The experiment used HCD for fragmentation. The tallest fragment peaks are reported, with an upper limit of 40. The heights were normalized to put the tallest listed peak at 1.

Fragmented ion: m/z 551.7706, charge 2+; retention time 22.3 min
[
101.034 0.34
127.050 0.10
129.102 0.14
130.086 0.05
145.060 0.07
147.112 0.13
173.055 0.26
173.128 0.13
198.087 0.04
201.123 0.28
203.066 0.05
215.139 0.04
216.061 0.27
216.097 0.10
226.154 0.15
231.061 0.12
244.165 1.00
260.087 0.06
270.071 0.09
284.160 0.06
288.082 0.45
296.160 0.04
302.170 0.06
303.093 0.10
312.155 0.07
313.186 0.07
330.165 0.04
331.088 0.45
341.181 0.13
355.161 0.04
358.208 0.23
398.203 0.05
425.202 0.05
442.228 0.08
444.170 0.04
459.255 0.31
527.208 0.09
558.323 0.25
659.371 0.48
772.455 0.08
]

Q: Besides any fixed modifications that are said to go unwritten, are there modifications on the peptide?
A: Reportable modification: yes; carbamylation on the N-terminus.

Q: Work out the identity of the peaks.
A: 147.11 y(1) +K, 244.17 y(2) +P, 358.21 y(3) +N, 459.26 y(4) +T, 558.32 y(5) +V, 659.37 y(6) +T, 772.46 y(7) +L, 101.03 b(1) +[Carbamyl]-G, 216.06 b(2) +D, 331.09 b(3) +D, 444.17 b(4) +L, 129.10 y(1)-H2O, 130.09 y(1)-NH3, 226.15 y(2)-H2O, 341.18 y(3)-NH3, 442.23 y(4)-NH3, 527.21 b(5)-H2O, 303.09 a(3), 173.13 int(TV-CO), 198.09 int(TN-H2O), 201.12 int(TV), 203.07 int(DD-CO), 215.14 int(LT), 216.10 int(TN), 231.06 int(DD), 284.16 int(TVT-H2O), 302.17 int(TVT), 312.16 int(DLT-H2O), 330.17 int(DLT)

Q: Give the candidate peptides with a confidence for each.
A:
  [Carbamyl]-GDDLTVTNPK (prob. 0.99)